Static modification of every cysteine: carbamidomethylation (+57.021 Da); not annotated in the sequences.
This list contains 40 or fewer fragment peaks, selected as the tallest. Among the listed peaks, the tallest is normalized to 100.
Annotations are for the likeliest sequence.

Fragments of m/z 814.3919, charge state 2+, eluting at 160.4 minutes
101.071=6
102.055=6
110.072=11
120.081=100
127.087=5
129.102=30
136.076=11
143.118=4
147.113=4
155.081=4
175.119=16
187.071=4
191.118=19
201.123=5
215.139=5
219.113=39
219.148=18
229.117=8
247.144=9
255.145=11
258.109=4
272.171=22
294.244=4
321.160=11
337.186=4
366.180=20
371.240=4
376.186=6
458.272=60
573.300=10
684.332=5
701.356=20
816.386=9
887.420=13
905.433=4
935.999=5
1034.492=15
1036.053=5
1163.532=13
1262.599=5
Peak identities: 175.119 [y1 +R], 272.171 [y2 +P], 371.240 [y3 +V], 458.272 [y4 +S], 573.300 [y5 +N[+0.9840]], 701.356 [y6 +Q], 816.386 [y7 +D], 887.420 [y8 +A], 1034.492 [y9 +F], 1163.532 [y10 +E], 1262.599 [y11 +V], 219.113 [b2 +FA], 366.180 [b3 +F], 255.145 [y2-NH3], 684.332 [y6-NH3], 191.118 [a2], 187.071 [internal-AD], 201.123 [internal-VE-CO], 219.148 [internal-FV-CO], 229.117 [internal-VE], 247.144 [internal-FV], 376.186 [internal-FVE], 101.071 [immonium Q], 102.055 [immonium E], 120.081 [immonium F]
Peptide: FAFVEFADQN[+0.9840]SVPR (0.99)
Elemental formula: C75H106N18O23
Precursor error: +0.9 ppm
Backbone bonds with an ion: 12 of 13
Protein: Splicing regulatory glutamine/lysine-rich protein 1 (SREK1, Q8WXA9)
Residues: 108-121
Species: Homo sapiens

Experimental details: The sample was sourced from Homo sapiens. The digest was prepared with trypsin. Ion dissociation was performed by HCD.